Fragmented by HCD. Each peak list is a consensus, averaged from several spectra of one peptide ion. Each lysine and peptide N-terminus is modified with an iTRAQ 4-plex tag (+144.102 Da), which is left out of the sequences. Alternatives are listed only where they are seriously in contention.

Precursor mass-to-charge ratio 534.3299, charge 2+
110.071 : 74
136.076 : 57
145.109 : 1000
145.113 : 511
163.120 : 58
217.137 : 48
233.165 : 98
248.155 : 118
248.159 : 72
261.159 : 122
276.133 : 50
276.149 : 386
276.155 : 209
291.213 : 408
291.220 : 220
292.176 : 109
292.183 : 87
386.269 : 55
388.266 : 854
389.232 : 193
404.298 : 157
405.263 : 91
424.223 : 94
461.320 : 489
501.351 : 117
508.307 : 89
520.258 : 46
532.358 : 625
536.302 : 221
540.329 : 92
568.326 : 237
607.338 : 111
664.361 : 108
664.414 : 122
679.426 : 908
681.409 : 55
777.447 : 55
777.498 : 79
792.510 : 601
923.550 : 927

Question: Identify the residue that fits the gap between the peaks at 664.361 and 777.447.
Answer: Between the peaks lies a gap of 113.086, matching leucine or isoleucine (L/I), for which the residue mass is 113.084.

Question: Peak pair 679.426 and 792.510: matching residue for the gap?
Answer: Gap: 113.084 | Match: leucine or isoleucine (L/I) | Residue mass: 113.084

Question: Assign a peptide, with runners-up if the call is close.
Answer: MIFAGIK [firm]

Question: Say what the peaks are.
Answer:
  145.109 tag ion
  233.165 int. IF-CO
  248.155 a1
  261.159 int. IF
  276.133 int. FAG
  276.149 b1
  291.213 y1
  389.232 b2
  404.298 y2
  461.320 y3
  508.307 a3
  532.358 y4
  536.302 b3
  607.338 b4
  664.361 b5
  679.426 y5
  777.447 b6
  792.510 y6

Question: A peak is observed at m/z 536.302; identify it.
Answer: Ion b3 is the peak at m/z 536.302: the first 3 residues (MIF), charge 1+.

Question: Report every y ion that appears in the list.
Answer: y1, y2, y3, y4, y5 and y6.